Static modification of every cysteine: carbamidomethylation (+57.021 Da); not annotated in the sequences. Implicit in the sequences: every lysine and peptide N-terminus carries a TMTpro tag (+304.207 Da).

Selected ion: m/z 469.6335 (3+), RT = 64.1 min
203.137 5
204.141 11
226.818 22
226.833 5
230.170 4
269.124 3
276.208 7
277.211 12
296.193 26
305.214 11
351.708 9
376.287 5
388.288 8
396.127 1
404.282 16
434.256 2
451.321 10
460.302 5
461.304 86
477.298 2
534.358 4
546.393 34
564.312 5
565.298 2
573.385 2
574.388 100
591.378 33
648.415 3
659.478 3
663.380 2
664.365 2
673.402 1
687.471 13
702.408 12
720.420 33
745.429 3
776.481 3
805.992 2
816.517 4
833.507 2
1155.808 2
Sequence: VGLIEGT(-18.01)K (0.90)
Error: -0.2 ppm; Intensity explained: 78%; Bonds covered: 7 of 7; Measured neutral mass: 1405.879 Da; Stretches of unproven order: none
Ions assigned:
451.32: y1 +K
534.36: y2 +T(-18.01)
591.38: y3 +G
296.19: y3^2
720.42: y4 +E
833.51: y5 +I
404.28: b1 +V
461.30: b2 +G
574.39: b3 +L
687.47: b4 +I
816.52: b5 +E
702.41: y4-H2O
351.71: y4-H2O^2
376.29: a1
546.39: a3
659.48: a4
305.21: tag ion

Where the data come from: Proteins were cut into peptides with trypsin. Spectra from Orbitrap Fusion Lumos.